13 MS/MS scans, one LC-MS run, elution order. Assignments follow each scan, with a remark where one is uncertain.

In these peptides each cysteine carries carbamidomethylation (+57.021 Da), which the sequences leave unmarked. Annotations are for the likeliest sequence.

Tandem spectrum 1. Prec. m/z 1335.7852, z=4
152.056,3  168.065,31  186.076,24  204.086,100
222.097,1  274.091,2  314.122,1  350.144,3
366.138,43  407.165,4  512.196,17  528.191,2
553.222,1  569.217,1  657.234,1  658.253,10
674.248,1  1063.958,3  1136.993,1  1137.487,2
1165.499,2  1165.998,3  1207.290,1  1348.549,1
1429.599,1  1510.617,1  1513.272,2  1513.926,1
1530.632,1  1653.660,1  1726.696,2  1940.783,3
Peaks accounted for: no assignments
Suggested sequence: none found

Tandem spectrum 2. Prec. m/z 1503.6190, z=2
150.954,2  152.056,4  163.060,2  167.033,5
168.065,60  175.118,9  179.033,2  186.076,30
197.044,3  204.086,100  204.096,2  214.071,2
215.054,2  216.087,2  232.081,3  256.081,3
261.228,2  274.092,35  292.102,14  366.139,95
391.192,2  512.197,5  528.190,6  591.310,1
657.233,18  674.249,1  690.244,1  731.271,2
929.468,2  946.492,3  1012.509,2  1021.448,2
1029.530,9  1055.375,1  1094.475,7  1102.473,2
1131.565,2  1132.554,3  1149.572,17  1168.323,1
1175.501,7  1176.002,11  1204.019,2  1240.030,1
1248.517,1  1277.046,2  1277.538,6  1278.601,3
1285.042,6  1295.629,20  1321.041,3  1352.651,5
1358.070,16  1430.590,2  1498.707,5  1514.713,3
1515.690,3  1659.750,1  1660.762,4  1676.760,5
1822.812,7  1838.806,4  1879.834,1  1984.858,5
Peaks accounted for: y1 175.118 | y3 391.192 | y5 591.310 | ox HexNAc-2H2O 168.065 | ox HexNAc-H2O 186.076 | ox HexNAc 204.086 | ox NeuAc-H2O 274.092 | ox NeuAc 292.102 | ox HexHexNAc 366.139 | ox HexHexNAcFuc 512.197 | ox Hex2HexNAc 528.190 | ox HexHexNAcNeuAc 657.233 | Y0 946.492 | Y1 1149.572 | Y1+Fuc 1295.629 | Y2 1352.651 | Y2+Fuc 1498.707 | Y3 1514.713 | Y4 1676.760 | Y5 1838.806
Suggested sequence: QN[+2059.7349]LTVTDR
Confidence: very likely, 90%
Mods: an N-glycan of composition HexNAc4Hex5Fuc1NeuAc1 on N2; Intensity explained: 74%

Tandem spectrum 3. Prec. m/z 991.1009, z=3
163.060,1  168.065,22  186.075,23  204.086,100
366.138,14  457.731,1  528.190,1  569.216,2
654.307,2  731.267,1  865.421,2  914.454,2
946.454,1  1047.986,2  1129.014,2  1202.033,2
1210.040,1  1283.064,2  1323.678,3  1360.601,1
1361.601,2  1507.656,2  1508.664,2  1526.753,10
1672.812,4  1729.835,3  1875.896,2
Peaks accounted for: no assignments
Suggested sequence: none found

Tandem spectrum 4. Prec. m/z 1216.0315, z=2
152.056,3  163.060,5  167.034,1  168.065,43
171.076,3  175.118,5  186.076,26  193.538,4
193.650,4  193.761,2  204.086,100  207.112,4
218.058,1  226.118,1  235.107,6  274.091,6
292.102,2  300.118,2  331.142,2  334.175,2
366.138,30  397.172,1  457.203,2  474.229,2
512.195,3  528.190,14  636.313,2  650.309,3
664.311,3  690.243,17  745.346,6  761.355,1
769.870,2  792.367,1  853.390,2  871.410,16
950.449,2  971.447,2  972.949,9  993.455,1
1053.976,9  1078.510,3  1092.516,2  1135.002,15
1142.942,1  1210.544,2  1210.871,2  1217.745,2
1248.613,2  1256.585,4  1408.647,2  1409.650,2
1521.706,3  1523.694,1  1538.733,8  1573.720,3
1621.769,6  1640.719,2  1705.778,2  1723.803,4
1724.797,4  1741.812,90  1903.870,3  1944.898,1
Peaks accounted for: y1 175.118 | b2 235.107 | b3 334.175 | b6 664.311 | b7 792.367 | b10 1092.516 | a2 207.112 | a6 636.313 | ox HexNAc-2H2O 168.065 | ox HexNAc-H2O 186.076 | ox HexNAc 204.086 | ox HexHexNAc 366.138 | ox Hex2HexNAc 528.190 | Y0++ 769.870 | Y1++ 871.410 | Y2++ 972.949 | Y3++ 1053.976 | Y4++ 1135.002 | Y0 1538.733 | Y1 1741.812 | Y2 1944.898 | int CG 218.058 | int CGI 331.142
Suggested sequence: AYVCGIQNSVSANR carrying about 892 Da of N-glycan of unsettled composition
Confidence: very likely, 90%

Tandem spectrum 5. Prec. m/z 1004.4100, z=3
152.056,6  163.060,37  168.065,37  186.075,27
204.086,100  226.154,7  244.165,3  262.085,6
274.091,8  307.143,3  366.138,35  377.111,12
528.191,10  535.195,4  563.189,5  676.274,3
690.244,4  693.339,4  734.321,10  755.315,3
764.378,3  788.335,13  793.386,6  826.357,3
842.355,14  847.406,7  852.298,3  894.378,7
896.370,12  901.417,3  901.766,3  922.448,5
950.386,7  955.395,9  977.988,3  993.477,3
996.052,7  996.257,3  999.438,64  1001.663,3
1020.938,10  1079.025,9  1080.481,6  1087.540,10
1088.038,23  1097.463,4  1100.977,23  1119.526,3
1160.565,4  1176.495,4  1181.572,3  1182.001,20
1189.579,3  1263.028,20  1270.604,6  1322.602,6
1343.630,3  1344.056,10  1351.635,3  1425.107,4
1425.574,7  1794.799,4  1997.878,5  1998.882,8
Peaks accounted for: y2 307.143 | y8 894.378 | y10 1119.526 | b2 262.085 | b3 377.111 | b4 563.189 | b5 676.274 | b7 901.417 | b6-H2O 755.315 | a4 535.195 | ox HexNAc-2H2O 168.065 | ox HexNAc-H2O 186.075 | ox HexNAc 204.086 | ox HexHexNAc 366.138 | ox Hex2HexNAc 528.191 | Y2+++ 734.321 | Y3+++ 788.335 | Y4+++ 842.355 | Y5+++ 896.370 | Y1++ 999.438 | Y2++ 1100.977 | Y3++ 1182.001 | Y4++ 1263.028 | Y5++ 1344.056 | Y0 1794.799 | Y1 1997.878 | int PK 226.154 | Y1 13C 1998.882
Suggested sequence: TCDWLPKPNMSASCK, glycosylated (about 1216 Da of glycan, composition uncertain)
Confidence: very likely, 90%

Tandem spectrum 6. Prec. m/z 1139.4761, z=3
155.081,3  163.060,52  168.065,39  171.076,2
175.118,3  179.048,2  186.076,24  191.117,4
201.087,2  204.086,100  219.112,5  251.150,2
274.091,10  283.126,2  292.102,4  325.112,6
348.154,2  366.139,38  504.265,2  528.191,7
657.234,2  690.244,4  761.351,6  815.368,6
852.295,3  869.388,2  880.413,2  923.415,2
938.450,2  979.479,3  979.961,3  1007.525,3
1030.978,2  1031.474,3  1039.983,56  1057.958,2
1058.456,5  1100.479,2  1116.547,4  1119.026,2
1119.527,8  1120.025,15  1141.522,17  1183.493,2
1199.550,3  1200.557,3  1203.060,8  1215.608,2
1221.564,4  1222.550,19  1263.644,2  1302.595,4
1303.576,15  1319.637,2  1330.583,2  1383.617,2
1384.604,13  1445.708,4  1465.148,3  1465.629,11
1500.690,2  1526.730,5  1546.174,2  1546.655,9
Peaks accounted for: y1 175.118 | b2 219.112 | b3 348.154 | b10 1100.479 | b11 1199.550 | b12 1330.583 | a2 191.117 | a12 1302.595 | ox HexNAc-2H2O 168.065 | ox HexNAc-H2O 186.076 | ox HexNAc 204.086 | ox HexHexNAc 366.139 | ox Hex2HexNAc 528.191 | Y2+++ 761.351 | Y3+++ 815.368 | Y4+++ 869.388 | Y0++ 938.450 | Y1++ 1039.983 | Y2++ 1141.522 | Y3++ 1222.550 | Y4++ 1303.576 | Y5++ 1384.604 | int AE 201.087 | b11 13C 1200.557
Suggested sequence: FAEAACDVVHVMLNGSR with an N-glycan of about 1541 Da, composition not settled
Confidence: very likely, 90%

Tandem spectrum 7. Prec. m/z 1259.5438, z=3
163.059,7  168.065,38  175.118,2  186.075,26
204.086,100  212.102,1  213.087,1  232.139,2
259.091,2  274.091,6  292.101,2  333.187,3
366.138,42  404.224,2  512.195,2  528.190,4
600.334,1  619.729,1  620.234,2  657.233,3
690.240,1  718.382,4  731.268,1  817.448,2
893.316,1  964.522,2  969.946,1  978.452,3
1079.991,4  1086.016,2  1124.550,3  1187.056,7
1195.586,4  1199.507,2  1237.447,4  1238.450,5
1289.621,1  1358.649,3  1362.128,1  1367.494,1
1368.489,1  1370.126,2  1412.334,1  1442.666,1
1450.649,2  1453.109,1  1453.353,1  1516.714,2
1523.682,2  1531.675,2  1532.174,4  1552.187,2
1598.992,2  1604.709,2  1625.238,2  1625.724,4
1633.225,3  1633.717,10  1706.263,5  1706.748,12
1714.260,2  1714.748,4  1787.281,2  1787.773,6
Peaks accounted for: y1 175.118 | y2 232.139 | y3 333.187 | y4 404.224 | y7 718.382 | y8 817.448 | y9 964.522 | y10 1124.550 | y11 1195.586 | y12 1358.649 | y14 1516.714 | y18++ 978.452 | y13-NH3 1442.666 | y18-NH3++ 969.946 | ox HexNAc-2H2O 168.065 | ox HexNAc-H2O 186.075 | ox HexNAc 204.086 | ox HexHexNAc 366.138 | ox HexHexNAcFuc 512.195 | ox Hex2HexNAc 528.190 | Y1++ 1187.056 | Y4++ 1450.649 | Y5++ 1531.675 | int PN 212.102 | Y5++ 13C 1532.174
Suggested sequence: ITPNNNGTYACFVSNLATGR with an N-glycan of about 1607 Da, composition not settled
Confidence: very likely, 90%

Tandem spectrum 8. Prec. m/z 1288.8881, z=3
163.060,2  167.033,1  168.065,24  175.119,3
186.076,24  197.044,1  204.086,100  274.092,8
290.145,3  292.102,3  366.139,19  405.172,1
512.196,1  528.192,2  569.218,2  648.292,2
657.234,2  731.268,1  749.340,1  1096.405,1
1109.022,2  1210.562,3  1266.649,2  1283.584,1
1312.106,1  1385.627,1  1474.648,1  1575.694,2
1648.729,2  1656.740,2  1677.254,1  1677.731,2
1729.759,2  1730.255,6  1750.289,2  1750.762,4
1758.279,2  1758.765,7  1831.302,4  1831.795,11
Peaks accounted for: y1 175.119 | y2 290.145 | y3 405.172 | y6 648.292 | y7 749.340 | ox HexNAc-2H2O 168.065 | ox HexNAc-H2O 186.076 | ox HexNAc 204.086 | ox HexHexNAc 366.139 | ox HexHexNAcFuc 512.196 | ox Hex2HexNAc 528.192 | Y0++ 1109.022 | Y1++ 1210.562 | Y1+Fuc++ 1283.584 | Y2++ 1312.106
Suggested sequence: SLGSGGSVSQLFSNFTGSVDDR plus an N-glycan near 1648 Da; its composition is open
Confidence: very likely, 90%

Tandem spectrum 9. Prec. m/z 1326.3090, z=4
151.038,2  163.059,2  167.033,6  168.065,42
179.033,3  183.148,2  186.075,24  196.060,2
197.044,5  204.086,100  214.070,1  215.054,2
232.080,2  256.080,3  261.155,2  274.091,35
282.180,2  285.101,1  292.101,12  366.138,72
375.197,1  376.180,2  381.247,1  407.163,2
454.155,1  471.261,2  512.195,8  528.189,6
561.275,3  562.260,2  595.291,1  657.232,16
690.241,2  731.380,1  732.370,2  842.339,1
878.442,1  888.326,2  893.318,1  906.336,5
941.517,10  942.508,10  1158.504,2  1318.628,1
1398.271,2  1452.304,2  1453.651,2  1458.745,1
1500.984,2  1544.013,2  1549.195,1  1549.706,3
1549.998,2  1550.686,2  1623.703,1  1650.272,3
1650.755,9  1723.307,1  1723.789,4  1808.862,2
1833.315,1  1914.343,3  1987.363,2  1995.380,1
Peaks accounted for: no assignments
Suggested sequence: no confident match

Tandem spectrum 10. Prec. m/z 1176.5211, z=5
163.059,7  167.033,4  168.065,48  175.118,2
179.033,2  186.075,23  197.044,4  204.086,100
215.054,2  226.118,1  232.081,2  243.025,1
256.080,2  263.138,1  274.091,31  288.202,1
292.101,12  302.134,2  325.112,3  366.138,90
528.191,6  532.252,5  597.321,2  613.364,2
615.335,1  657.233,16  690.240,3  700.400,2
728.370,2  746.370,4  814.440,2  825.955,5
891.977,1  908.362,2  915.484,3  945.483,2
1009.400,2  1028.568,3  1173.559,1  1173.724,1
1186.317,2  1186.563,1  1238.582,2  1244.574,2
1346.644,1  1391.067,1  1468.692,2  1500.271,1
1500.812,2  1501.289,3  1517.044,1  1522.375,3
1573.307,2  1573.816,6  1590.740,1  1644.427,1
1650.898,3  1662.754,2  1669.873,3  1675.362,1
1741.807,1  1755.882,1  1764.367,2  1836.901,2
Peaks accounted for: y1 175.118 | y2 288.202 | y5 613.364 | y6 700.400 | y7 814.440 | y8 915.484 | y9 1028.568 | y15 1650.898 | y15++ 825.955 | ox HexNAc-2H2O 168.065 | ox HexNAc-H2O 186.075 | ox HexNAc 204.086 | ox NeuAc-H2O 274.091 | ox NeuAc 292.101 | ox HexHexNAc 366.138 | ox Hex2HexNAc 528.191 | ox HexHexNAcNeuAc 657.233 | Y1++ 1500.271 | Y1+Fuc++ 1573.307 | Y1+Fuc++ 13C 1573.816
Suggested sequence: RSN[+3081.0947]YTPITNVPPEVTVLTNSPVELR at M+1
Confidence: very likely, 90%
Mods: an N-glycan of composition HexNAc6Hex7Fuc1NeuAc2 on N3; Intensity explained: 80%

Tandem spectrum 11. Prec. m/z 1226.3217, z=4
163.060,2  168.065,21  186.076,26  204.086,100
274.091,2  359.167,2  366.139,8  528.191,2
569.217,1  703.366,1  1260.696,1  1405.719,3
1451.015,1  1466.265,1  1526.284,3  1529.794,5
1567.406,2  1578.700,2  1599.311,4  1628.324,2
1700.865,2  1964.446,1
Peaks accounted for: no assignments
Suggested sequence: unassigned

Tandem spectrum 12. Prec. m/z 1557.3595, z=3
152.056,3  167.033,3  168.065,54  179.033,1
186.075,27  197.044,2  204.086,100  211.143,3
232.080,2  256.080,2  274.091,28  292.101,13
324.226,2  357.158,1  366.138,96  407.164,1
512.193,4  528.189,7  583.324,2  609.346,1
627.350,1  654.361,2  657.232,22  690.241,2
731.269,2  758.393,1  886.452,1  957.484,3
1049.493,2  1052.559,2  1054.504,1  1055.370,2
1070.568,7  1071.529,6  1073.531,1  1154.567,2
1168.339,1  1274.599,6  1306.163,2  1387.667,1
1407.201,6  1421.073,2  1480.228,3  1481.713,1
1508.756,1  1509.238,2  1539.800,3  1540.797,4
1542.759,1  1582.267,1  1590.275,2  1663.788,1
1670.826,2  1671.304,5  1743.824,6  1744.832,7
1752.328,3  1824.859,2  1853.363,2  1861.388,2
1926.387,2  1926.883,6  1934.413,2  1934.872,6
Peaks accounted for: y10 1071.529 | b6 627.350 | b7 758.393 | b8 886.452 | b9 957.484 | b10 1070.568 | b15 1539.800 | y10-NH3 1054.504 | b6-H2O 609.346 | b10-H2O 1052.559 | ox HexNAc-2H2O 168.065 | ox HexNAc-H2O 186.075 | ox HexNAc 204.086 | ox NeuAc-H2O 274.091 | ox NeuAc 292.101 | ox HexHexNAc 366.138 | ox HexHexNAcFuc 512.193 | ox Hex2HexNAc 528.189 | ox HexHexNAcNeuAc 657.232 | Y1++ 1407.201 | Y1+Fuc++ 1480.228 | int PL 211.143 | int PLL 324.226 | int PMQ 357.158 | int PLLMQ 583.324 | int PLLMQA 654.361 | b15 13C 1540.797
Suggested sequence: MATPLLMQALPMGALPQGPMQN[+2059.7349]ATK
Confidence: very likely, 90%
Mods: an N-glycan of composition HexNAc4Hex5Fuc1NeuAc1 on N22; Intensity explained: 81%

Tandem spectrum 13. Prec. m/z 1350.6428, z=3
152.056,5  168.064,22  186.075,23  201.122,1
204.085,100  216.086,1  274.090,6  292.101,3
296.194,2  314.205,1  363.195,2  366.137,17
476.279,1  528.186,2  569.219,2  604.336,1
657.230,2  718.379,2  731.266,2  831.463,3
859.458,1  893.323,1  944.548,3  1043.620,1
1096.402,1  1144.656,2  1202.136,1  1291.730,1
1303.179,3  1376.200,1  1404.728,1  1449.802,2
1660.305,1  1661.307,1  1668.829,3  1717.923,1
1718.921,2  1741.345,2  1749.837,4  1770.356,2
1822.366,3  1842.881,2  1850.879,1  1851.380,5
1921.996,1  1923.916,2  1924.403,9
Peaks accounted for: y3 363.195 | y4 476.279 | y5 604.336 | y6 718.379 | y7 831.463 | y8 944.548 | y9 1043.620 | y10 1144.656 | y11 1291.730 | y13 1449.802 | y16 1717.923 | y16++ 859.458 | b2 201.122 | b3 314.205 | b3-H2O 296.194 | ox HexNAc-2H2O 168.064 | ox HexNAc-H2O 186.075 | ox HexNAc 204.085 | ox HexHexNAc 366.137 | ox Hex2HexNAc 528.186 | Y1++ 1303.179 | Y1+Fuc++ 1376.200 | Y2++ 1404.728 | y16 13C 1718.921
Suggested sequence: LSLLEEPGNGTFTVILNQLTSR carrying about 1648 Da of N-glycan of unsettled composition
Confidence: very likely, 90%

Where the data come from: Tissue samples come in paired C and N pieces from nine donors (G2–G10), possibly cancer and adjacent normal tissue. Plasma and RB samples were processed in triplicate with additional pretreatment variants (SMSC, RPR). The protein sample was treated with trypsin for digestion. Peptides were fragmented with HCD.